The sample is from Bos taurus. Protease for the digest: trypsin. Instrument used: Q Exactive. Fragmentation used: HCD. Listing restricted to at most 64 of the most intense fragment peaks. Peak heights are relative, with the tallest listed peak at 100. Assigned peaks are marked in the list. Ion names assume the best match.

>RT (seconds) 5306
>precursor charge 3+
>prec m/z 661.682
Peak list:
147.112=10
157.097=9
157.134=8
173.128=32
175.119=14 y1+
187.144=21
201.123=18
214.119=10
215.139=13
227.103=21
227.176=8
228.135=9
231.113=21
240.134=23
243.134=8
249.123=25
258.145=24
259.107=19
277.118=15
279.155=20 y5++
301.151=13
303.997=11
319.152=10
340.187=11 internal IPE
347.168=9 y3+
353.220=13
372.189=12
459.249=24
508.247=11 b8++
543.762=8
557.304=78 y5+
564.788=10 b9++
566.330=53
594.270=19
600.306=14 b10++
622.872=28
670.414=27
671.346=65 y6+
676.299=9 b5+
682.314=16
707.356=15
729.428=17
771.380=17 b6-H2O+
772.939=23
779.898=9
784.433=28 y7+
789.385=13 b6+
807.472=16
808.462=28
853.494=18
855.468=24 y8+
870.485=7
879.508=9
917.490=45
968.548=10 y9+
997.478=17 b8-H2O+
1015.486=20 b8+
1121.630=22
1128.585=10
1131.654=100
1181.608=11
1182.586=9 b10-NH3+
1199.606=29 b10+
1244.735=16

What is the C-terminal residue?
That is arginine (R).

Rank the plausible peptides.
EDFQRIPELAINPLGDR
How sure: 95%
Not ruled out: -